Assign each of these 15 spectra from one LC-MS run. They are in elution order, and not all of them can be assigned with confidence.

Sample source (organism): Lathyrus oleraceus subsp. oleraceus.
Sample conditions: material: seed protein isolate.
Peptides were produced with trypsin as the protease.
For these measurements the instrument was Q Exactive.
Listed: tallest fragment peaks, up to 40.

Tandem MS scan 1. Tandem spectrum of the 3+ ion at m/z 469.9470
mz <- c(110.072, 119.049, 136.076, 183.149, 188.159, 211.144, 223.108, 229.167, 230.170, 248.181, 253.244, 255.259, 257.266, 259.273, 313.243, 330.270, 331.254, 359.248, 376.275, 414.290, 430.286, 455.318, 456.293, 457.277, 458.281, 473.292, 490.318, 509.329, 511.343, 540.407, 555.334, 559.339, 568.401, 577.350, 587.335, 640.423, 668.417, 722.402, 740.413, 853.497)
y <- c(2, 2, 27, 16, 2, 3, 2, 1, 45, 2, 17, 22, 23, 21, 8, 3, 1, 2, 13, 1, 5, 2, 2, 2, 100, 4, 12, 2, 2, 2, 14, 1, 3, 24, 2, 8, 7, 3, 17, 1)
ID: [TMT6plex]-K[Succinyl]PIYSNK[TMT6plex] (confidence 0.90)
Precursor error: +1.2 ppm | Measured neutral mass: 1406.819 Da | Stretches of unproven order: none
Marked peaks:
- Imm-Y, 136.076
- int PI-CO, 183.149
- int PI, 211.144
- cleaved tag, 230.170
- y1-NH3+, 359.248
- y1+, 376.275
- a1+, 430.286
- b1+, 458.281
- y2-NH3+, 473.292
- y2+, 490.318
- b2+, 555.334
- y3-H2O+, 559.339
- y3+, 577.350
- a3+, 640.423
- b3+, 668.417
- y4-H2O+, 722.402
- y4+, 740.413
- y5+, 853.497

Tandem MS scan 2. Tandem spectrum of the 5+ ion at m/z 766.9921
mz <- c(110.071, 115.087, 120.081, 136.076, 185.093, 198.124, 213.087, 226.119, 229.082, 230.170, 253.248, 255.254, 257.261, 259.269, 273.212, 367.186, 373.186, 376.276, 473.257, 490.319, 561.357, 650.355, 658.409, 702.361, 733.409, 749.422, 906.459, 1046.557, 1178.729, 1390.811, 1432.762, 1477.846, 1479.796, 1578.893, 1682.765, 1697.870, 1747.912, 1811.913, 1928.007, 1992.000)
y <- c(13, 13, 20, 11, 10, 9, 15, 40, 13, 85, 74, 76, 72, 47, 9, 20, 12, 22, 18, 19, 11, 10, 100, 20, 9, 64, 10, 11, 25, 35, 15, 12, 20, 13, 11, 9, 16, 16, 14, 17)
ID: [TMT6plex]-QDTQP[Oxidation]GK[Succinyl]EHAMNPTPQFTSPDYK[TMT6plex]PANK[TMT6plex] (confidence 0.30); alternatively [TMT6plex]-QDTQPGK[Succinyl]EHAM[Oxidation]NPTPQFTSPDYK[TMT6plex]PANK[TMT6plex] (confidence 0.05); alternatively something unlisted (confidence 0.65)
These differ only in where the modification sits.
Measured neutral mass: 3829.924 Da
Marked peaks (first sequence):
- Imm-H, 110.071
- Imm-F, 120.081
- Imm-Y, 136.076
- cleaved tag, 230.170
- int PQF, 373.186
- y1+, 376.276
- b2+, 473.257
- y2+, 490.319
- y3+, 561.357
- y4+, 658.409
- b4+, 702.361
- int PDYK[TMT6plex], 733.409
- y6+, 1178.729
- y8+, 1390.811
- y9+, 1477.846
- y10+, 1578.893
- b12+, 1682.765

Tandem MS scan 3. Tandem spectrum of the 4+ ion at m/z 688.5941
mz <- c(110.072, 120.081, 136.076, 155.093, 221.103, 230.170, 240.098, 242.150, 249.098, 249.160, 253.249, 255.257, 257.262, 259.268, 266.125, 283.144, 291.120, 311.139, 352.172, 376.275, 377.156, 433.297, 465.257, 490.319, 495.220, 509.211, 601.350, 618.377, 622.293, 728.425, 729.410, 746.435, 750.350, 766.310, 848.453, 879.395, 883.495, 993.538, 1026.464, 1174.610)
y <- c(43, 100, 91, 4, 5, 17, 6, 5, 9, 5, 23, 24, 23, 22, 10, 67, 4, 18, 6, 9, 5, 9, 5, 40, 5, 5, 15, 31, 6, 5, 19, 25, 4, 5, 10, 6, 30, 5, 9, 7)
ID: FYLAGNHEQEFLQYQHQQGGK[TMT6plex] (confidence 0.90)
Precursor error: +2.5 ppm | Measured neutral mass: 2750.347 Da | Stretches of unproven order: F1-Y2, L3-Q13, Y14-Q15
Marked peaks:
- Imm-H, 110.072
- Imm-F, 120.081
- Imm-Y, 136.076
- cleaved tag, 230.170
- int LQ, 242.150
- int QH, 266.125
- a2+, 283.144
- b2+, 311.139
- y1+, 376.275
- y2+, 433.297
- y3+, 490.319
- int NHEQ, 509.211
- y4-NH3+, 601.350
- y4+, 618.377
- y5-NH3+, 729.410
- y5+, 746.435
- y6+, 883.495
- y8+, 1174.610

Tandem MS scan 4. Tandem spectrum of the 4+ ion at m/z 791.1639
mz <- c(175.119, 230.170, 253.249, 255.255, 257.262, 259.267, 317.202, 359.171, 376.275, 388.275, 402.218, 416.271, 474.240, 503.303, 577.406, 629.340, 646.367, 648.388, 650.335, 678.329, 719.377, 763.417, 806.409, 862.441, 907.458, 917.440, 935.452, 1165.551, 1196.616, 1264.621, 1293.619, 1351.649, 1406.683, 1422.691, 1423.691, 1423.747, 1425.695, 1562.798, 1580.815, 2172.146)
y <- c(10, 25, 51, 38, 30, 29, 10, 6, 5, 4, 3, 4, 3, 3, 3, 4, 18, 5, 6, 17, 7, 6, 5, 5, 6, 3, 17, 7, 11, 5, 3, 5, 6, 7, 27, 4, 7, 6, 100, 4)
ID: [TMT6plex]-SVSSESEPFNLRSRAPIYSN[Deamidated]EFGK[TMT6plex] isolated at M+1 (confidence 0.75); alternatively [TMT6plex]-SVSSESEPFNLRSRAPIYSNEFGK[TMT6plex] isolated at M+2 (confidence 0.15); alternatively something unlisted (confidence 0.10)
The extra dalton could be deamidation or an isotope peak.
Measured neutral mass: 3160.626 Da (M+1 peak)
Marked peaks (first sequence):
- cleaved tag, 230.170
- b1+, 317.202
- int PFN, 359.171
- y1+, 376.275
- a2+, 388.275
- b2+, 416.271
- b3+, 503.303
- b5+, 719.377
- b6+, 806.409
- a7+, 907.458
- b7-H2O+, 917.440
- b7+, 935.452
- b10+, 1293.619
- b12+, 1562.798
- y12-H2O+, 1580.815

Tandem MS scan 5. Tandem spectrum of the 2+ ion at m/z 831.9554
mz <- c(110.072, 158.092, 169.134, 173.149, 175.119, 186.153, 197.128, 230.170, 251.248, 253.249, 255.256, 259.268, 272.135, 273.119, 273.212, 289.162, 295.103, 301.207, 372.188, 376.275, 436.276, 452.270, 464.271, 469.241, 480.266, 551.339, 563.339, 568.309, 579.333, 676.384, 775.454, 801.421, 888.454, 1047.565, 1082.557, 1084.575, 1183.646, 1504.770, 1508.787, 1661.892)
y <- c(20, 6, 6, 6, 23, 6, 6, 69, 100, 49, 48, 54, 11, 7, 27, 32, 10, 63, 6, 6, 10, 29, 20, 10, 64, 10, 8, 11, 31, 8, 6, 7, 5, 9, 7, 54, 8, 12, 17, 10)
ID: no reliable match
Measured neutral mass: 1661.896 Da

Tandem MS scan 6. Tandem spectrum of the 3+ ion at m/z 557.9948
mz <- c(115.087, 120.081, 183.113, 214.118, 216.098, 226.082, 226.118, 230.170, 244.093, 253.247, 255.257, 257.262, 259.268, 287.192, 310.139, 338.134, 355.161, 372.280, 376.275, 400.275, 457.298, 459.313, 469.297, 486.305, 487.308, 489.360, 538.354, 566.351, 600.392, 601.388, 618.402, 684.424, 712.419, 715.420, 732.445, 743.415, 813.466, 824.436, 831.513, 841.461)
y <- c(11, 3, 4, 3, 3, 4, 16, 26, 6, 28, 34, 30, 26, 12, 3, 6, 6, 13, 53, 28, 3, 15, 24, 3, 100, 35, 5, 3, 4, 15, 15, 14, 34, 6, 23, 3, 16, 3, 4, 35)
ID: [TMT6plex]-GLSPQEVNELK[TMT6plex] (confidence 0.99)
Precursor error: +1.0 ppm | Measured neutral mass: 1670.963 Da | Stretches of unproven order: P4-Q5
Marked peaks:
- int VN, 214.118
- int NE-CO, 216.098
- int NE-H2O, 226.082
- int PQ, 226.118
- cleaved tag, 230.170
- int NE, 244.093
- b1+, 287.192
- int PQE, 355.161
- a2+, 372.280
- y1+, 376.275
- b2+, 400.275
- a3+, 459.313
- b3-H2O+, 469.297
- b3+, 487.308
- y2+, 489.360
- b4-H2O+, 566.351
- y3-H2O+, 600.392
- y3+, 618.402
- a5+, 684.424
- b5+, 712.419
- y4-NH3+, 715.420
- y4+, 732.445
- a6+, 813.466
- b6-NH3+, 824.436
- y5+, 831.513
- b6+, 841.461

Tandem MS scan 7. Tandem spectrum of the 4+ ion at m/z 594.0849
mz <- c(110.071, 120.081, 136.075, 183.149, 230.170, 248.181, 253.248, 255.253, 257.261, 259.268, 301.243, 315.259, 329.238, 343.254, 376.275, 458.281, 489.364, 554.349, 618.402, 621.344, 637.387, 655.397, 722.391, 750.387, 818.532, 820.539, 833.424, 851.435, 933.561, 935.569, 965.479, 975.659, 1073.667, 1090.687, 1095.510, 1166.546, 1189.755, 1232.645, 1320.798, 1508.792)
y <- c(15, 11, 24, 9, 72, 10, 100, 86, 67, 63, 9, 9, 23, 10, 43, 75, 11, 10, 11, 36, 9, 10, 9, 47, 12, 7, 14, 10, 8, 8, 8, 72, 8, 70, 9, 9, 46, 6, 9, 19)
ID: [TMT6plex]-IDYETNSMVN[Deamidated]K[TMT6plex]EIK[TMT6plex] isolated at M+1 (confidence 0.85); alternatively something unlisted (confidence 0.15)
Measured neutral mass: 2372.310 Da (M+1 peak) | Stretches of unproven order: none
Marked peaks:
- Imm-Y, 136.075
- cleaved tag, 230.170
- a1+, 315.259
- b1+, 343.254
- y1+, 376.275
- b2+, 458.281
- y2+, 489.364
- y3+, 618.402
- b3+, 621.344
- a4+, 722.391
- b4+, 750.387
- b5-H2O+, 833.424
- b5+, 851.435
- b6+, 965.479
- y4+, 975.659
- y5-NH3+, 1073.667
- y5+, 1090.687
- y6+, 1189.755
- y7+, 1320.798

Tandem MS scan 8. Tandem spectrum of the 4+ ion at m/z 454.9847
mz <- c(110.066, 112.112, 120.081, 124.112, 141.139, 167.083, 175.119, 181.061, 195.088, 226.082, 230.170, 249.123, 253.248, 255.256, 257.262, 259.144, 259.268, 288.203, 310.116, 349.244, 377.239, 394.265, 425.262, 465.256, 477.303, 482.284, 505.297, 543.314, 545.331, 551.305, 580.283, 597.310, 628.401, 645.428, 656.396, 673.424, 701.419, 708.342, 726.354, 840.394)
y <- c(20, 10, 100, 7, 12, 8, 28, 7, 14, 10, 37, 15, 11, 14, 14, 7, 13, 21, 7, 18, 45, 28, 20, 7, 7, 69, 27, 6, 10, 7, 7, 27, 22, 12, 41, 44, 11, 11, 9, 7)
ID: [TMT6plex]-FQTLFENEN[Ammonia-loss]GHIR (confidence 0.50); alternatively [TMT6plex]-FQTLFEN[Ammonia-loss]ENGHIR (confidence 0.20); alternatively something unlisted (confidence 0.30)
These differ only in where the modification sits.
Measured neutral mass: 1815.910 Da
Marked peaks (first sequence):
- Imm-F, 120.081
- y1+, 175.119
- int GH, 195.088
- cleaved tag, 230.170
- y2+, 288.203
- a1+, 349.244
- b1+, 377.239
- y3+, 425.262
- y4-NH3+, 465.256
- a2+, 477.303
- y4+, 482.284
- b2+, 505.297
- b4-H2O+, 701.419
- y6+, 708.342

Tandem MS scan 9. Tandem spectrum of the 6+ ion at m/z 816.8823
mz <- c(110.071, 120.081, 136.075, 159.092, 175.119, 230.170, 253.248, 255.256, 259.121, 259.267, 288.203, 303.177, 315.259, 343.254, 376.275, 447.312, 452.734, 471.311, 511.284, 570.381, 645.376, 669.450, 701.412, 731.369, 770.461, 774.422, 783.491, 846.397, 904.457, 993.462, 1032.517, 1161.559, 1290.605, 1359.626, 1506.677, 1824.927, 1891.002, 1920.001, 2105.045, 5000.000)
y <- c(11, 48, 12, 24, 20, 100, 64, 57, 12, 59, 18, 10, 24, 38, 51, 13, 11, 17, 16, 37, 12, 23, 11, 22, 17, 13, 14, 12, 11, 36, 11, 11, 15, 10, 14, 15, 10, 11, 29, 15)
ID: [TMT6plex]-SGHHQQQEESEEQNEGNSVLSGFSSEFLAQTFNTEEDT[Dehydrated]AK[TMT6plex] (confidence 0.15); alternatively [TMT6plex]-SGHHQQQEESEEQNEGNSVLSGFSSEFLAQTFNTEED[Dehydrated]TAK[TMT6plex] (confidence 0.15); alternatively something unlisted (confidence 0.70)
These differ only in where the modification sits.
Measured neutral mass: 4895.250 Da
Marked peaks (first sequence):
- Imm-H, 110.071
- Imm-F, 120.081
- cleaved tag, 230.170
- y1+, 376.275
- y2+, 447.312
- b6++, 452.734
- b3+, 511.284
- y4+, 645.376
- y5+, 774.422
- b6+, 904.457
- b7+, 1032.517
- b8+, 1161.559
- b9+, 1290.605
- b10-H2O+, 1359.626
- b11+, 1506.677

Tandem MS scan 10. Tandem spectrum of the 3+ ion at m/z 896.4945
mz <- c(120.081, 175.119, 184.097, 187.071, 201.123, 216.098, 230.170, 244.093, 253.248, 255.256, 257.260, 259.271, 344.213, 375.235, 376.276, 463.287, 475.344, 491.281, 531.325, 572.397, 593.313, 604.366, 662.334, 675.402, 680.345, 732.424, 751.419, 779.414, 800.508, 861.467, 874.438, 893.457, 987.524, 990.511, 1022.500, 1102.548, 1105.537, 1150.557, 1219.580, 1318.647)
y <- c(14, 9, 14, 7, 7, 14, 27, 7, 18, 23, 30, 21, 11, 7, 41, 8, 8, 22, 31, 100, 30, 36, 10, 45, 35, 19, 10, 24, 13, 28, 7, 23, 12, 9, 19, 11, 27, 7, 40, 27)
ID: [TMT6plex]-NFLAGEEDNVISQIQK[Succinyl]PVK[TMT6plex] (confidence 0.90)
Precursor error: +1.2 ppm | Measured neutral mass: 2686.462 Da | Stretches of unproven order: I11-Q15
Marked peaks:
- Imm-F, 120.081
- int GE, 187.071
- int IS, 201.123
- int SQ, 216.098
- cleaved tag, 230.170
- b1+, 344.213
- y1+, 376.276
- a2+, 463.287
- y2+, 475.344
- b2+, 491.281
- y3+, 572.397
- b3+, 604.366
- b4+, 675.402
- b5+, 732.424
- y4+, 800.508
- b6+, 861.467
- b7+, 990.511
- b8+, 1105.537
- b9+, 1219.580
- b10+, 1318.647

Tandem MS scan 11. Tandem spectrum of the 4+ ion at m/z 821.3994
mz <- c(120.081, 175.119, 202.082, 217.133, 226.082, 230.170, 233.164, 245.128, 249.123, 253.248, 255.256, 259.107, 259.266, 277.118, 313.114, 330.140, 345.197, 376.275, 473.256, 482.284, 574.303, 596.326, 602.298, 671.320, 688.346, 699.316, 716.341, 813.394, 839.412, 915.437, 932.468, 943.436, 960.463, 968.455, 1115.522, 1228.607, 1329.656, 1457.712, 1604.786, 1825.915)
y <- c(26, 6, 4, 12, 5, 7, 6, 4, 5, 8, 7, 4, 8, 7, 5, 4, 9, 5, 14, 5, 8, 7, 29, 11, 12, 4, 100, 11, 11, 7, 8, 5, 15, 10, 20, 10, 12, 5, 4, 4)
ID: [TMT6plex]-DQENPFIFESNQFQTLFENENGHIR (confidence 0.99)
Precursor error: +3.2 ppm | Measured neutral mass: 3281.568 Da | Stretches of unproven order: I7-Q12, N19-E20, G22-I24
Marked peaks:
- Imm-F, 120.081
- y1+, 175.119
- int SN, 202.082
- int PF-CO, 217.133
- cleaved tag, 230.170
- int PF, 245.128
- int FE-CO, 249.123
- int FE-H2O, 259.107
- int FE, 277.118
- int SNQ, 330.140
- b1+, 345.197
- b2+, 473.256
- y4+, 482.284
- a3+, 574.303
- y5+, 596.326
- b3+, 602.298
- a4+, 688.346
- b4-NH3+, 699.316
- b4+, 716.341
- b5+, 813.394
- y7+, 839.412
- y15-NH3++, 915.437
- a6+, 932.468
- b6-NH3+, 943.436
- b6+, 960.463
- y8+, 968.455
- y9+, 1115.522
- y10+, 1228.607
- y11+, 1329.656
- y12+, 1457.712
- y13+, 1604.786

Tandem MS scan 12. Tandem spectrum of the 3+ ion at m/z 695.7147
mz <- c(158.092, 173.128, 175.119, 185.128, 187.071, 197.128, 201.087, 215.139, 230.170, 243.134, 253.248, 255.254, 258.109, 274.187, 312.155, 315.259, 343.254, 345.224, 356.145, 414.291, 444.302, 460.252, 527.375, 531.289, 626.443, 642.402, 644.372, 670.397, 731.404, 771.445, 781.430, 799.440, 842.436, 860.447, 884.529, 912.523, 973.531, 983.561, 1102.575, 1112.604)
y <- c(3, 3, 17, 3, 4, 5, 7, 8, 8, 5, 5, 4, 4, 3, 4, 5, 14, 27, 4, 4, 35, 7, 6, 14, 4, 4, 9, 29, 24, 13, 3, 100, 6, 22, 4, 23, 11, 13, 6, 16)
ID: [TMT6plex]-LTPQ[Deamidated]ELAEIESLADAVR (confidence 0.98)
Precursor error: +0.9 ppm | Measured neutral mass: 2084.122 Da | Stretches of unproven order: P3-Q4
Marked peaks:
- y1-NH3+, 158.092
- y1+, 175.119
- int LA, 185.128
- int AD, 187.071
- int AE, 201.087
- int EL-CO, 215.139
- cleaved tag, 230.170
- int EL, 243.134
- int ADA, 258.109
- y2+, 274.187
- a1+, 315.259
- b1+, 343.254
- y3+, 345.224
- int PQ[Deamidated]E, 356.145
- b2+, 444.302
- y4+, 460.252
- y5+, 531.289
- a4+, 642.402
- y6+, 644.372
- b4+, 670.397
- y7+, 731.404
- a5+, 771.445
- b5-H2O+, 781.430
- b5+, 799.440
- y8-H2O+, 842.436
- y8+, 860.447
- a6+, 884.529
- b6+, 912.523
- y9+, 973.531
- b7+, 983.561
- y10+, 1102.575
- b8+, 1112.604

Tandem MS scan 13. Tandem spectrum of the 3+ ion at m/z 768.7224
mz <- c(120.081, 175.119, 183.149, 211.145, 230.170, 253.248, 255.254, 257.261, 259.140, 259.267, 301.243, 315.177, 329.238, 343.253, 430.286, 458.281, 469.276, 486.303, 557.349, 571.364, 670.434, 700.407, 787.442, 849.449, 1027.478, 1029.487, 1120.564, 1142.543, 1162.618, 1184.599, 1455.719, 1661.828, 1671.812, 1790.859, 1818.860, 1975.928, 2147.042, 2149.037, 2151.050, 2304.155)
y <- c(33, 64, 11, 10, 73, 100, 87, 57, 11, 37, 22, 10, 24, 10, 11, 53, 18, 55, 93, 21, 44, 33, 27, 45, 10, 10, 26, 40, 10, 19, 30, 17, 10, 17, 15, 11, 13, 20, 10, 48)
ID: [TMT6plex]-VEIESLFDGVDFSEPLTR with a sodium ion in place of a proton (+21.982 Da); the site is not settled (confidence 0.90)
Measured neutral mass: 2303.145 Da
Marked peaks:
- Imm-F, 120.081
- y1+, 175.119
- int PL-CO, 183.149
- int PL, 211.145
- cleaved tag, 230.170
- y2-NH3+, 259.140
- a1+, 301.243
- b1+, 329.238
- a2+, 430.286
- b2+, 458.281
- y4-NH3+, 469.276
- y4+, 486.303
- b3+, 571.364
- b4+, 700.407
- b5+, 787.442
- y7+, 849.449
- y10+, 1120.564
- b8+, 1184.599
- b11+, 1455.719
- b13-H2O+, 1671.812
- a14+, 1790.859
- b14+, 1818.860
- y17+, 1975.928
- precursor+, 2304.155

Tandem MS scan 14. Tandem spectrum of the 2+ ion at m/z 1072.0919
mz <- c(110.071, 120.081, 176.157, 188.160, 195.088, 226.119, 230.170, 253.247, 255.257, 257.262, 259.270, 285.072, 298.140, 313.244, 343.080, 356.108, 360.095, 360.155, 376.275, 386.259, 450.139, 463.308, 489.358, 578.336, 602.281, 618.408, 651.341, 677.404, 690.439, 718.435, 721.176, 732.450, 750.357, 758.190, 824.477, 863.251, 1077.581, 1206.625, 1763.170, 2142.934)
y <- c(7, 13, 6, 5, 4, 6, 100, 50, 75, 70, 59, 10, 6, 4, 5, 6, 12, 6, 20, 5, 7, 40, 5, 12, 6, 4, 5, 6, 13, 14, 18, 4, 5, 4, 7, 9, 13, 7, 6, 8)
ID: [TMT6plex]-LFK[Succinyl]PFDELFVDSK[TMT6plex] (confidence 0.85); alternatively something unlisted (confidence 0.15)
Precursor error: +1.8 ppm | Measured neutral mass: 2142.169 Da | Stretches of unproven order: L1-K3, P4-D6
Marked peaks:
- Imm-F, 120.081
- cleaved tag, 230.170
- int PFD, 360.155
- y1+, 376.275
- y2+, 463.308
- y3+, 578.336
- int PFDEL, 602.281
- y4+, 677.404
- a3+, 690.439
- b3+, 718.435
- y5+, 824.477
- b6+, 1077.581
- b7+, 1206.625

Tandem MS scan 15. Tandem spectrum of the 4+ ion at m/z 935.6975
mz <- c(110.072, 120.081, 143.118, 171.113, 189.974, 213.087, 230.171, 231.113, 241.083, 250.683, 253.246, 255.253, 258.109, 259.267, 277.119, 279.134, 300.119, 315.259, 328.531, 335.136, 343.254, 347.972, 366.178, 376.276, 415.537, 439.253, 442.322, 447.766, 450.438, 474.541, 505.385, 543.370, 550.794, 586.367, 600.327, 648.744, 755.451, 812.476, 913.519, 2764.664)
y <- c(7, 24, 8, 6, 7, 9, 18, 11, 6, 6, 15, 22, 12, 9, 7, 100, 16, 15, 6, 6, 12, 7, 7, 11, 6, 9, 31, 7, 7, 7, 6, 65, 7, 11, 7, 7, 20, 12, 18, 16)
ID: [+229.1629]-LVTPDGTQEFEC[+45.9877]PSDVYILDHAEEVGIDLPY (confidence 0.60); alternatively something unlisted (confidence 0.40)
Measured neutral mass: 3738.761 Da
Marked peaks:
- Imm-H, 110.072
- Imm-F, 120.081
- int GI-CO, 143.118
- int GI, 171.113
- int PD, 213.087
- cleaved tag, 230.171
- int QE, 258.109
- int EF, 277.119
- y2+, 279.134
- int PSD, 300.119
- a1+, 315.259
- b1+, 343.254
- int LDH, 366.178
- int IDLP, 439.253
- b2+, 442.322
- b3+, 543.370
- b5+, 755.451
- b6+, 812.476
- b7+, 913.519